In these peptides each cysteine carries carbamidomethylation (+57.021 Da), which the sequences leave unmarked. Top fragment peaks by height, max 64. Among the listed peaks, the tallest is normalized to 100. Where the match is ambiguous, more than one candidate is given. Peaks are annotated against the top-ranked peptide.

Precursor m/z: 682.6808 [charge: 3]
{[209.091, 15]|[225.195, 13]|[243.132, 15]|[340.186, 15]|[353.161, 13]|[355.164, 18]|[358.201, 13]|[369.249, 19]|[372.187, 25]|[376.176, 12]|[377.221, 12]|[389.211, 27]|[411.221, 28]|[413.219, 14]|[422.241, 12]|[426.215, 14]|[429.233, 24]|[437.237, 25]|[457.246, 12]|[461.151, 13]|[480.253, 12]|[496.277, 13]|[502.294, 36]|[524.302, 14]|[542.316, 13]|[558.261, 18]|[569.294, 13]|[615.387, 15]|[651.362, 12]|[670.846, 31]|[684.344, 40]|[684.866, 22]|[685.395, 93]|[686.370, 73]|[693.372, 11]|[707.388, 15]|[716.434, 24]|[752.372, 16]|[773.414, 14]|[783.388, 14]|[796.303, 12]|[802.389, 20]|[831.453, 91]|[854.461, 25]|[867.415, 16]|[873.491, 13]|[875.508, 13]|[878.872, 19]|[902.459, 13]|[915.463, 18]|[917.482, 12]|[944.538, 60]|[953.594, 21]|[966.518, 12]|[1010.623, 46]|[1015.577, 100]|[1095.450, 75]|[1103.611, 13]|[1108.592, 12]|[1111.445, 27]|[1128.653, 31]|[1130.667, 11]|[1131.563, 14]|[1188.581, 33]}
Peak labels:
707.388 → y5
854.461 → y6 +F
1131.563 → y8 +NY
1188.581 → y9 +G
802.389 → y13^2
915.463 → b9
Peptide matches:
* VTIETSNIGNYFYHFIK - 0.90
Modified residues: none
Precursor error: -2.6 ppm
Intensity explained: 8%
Observed mass: 2045.021 Da

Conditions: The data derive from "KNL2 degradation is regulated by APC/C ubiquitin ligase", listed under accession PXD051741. Organism of origin: Arabidopsis thaliana. Conditions of this sample: extract: IgG bead affinity purification, in-gel tryptic digest. Proteins were subjected to digestion with trypsin. Instrument of acquisition: maXis.